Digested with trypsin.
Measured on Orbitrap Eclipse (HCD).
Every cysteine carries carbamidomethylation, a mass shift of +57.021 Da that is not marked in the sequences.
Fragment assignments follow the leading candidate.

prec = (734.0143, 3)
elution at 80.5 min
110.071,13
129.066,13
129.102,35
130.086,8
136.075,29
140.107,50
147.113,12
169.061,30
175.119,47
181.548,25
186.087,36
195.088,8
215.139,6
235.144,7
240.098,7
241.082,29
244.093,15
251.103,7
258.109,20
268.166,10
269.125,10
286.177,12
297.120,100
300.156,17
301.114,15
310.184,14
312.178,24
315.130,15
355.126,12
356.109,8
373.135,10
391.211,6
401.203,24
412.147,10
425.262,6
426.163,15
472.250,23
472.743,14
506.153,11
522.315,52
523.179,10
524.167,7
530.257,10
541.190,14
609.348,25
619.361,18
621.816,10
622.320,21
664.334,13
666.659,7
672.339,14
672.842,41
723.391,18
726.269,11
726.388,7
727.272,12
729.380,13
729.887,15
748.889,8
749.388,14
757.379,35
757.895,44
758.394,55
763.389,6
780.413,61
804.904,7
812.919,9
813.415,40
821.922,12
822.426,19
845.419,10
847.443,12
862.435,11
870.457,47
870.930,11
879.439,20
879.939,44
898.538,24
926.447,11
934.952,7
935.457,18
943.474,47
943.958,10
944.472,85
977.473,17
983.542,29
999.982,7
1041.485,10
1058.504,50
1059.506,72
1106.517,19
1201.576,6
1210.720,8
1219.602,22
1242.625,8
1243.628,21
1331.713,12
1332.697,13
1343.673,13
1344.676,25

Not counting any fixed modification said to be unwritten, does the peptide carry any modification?
Yes, it has propionylation on K10.

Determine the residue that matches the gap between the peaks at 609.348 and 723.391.
Gap of 114.043 observed, consistent with residue mass 114.043 for asparagine (N).

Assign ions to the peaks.
175.119	y1 +R
312.178	y2 +H
425.262	y3 +L
522.315	y4 +P
609.348	y5 +S
723.391	y6 +N
780.413	y7 +G
943.474	y8 +Y
1058.504	y9 +D
1242.625	y10 +K(prop)
621.816	y10^2
1343.673	y11 +T
672.339	y11^2
315.130	b3 +EGQ
763.389	y7-NH3
926.447	y8-NH3
1041.485	y9-NH3
934.952	y16-NH3^2
169.061	b2-H2O
297.120	b3-H2O
426.163	b4-H2O
541.190	b5-H2O
726.269	b7-H2O
301.114	internal DQG
355.126	internal QED-H2O
373.135	internal QED
401.203	internal TK(prop)D
110.071	H immonium
136.075	Y immonium

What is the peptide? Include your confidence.
EGQEDQGLTK(prop)DYGNSPLHR
P(correct): 90%
Runners-up: none

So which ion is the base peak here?
m/z 297.120, ion b3-H2O, the first 3 residues (EGQ), charge 1+ after loss of water.

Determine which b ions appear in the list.
b3.

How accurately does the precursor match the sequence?
Theory gives m/z 734.0137; the error is then +0.8 ppm.